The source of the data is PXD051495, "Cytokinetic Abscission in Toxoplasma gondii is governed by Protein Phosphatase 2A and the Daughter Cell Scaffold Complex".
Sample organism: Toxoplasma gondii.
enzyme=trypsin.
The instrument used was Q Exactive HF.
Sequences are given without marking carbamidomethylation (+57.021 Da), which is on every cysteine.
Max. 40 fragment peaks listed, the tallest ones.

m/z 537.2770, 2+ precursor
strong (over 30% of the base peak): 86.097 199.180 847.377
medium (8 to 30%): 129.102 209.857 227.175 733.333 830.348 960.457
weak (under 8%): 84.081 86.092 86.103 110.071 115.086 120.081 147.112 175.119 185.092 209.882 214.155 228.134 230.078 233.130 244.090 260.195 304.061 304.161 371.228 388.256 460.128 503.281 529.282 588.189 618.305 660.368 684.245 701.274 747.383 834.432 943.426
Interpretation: ILNDDDQLK
Match confidence: 99%
Mods: none
Monoisotopic mass: 1072.5401 Da
Matched intensity: 78%
Protein match: Tryptophan--tRNA ligase, cytoplasmic (TGME49_288360, A0A125YPR4)
Location: 622-630
Residues the ladder does not order: none
Peak annotations:
m/z 147.11: y(1)
m/z 260.20: y(2)
m/z 388.26: y(3)
m/z 503.28: y(4)
m/z 618.31: y(5)
m/z 733.33: y(6)
m/z 847.38: y(7)
m/z 960.46: y(8)
m/z 227.18: b(2)
m/z 129.10: y(1)-H2O
m/z 371.23: y(3)-NH3
m/z 830.35: y(7)-NH3
m/z 943.43: y(8)-NH3
m/z 199.18: a(2)
m/z 228.13: internal LN
m/z 230.08: internal ND
m/z 244.09: internal DQ
m/z 460.13: internal NDDD
m/z 84.08: K-NH3 immonium
m/z 86.10: L/I immonium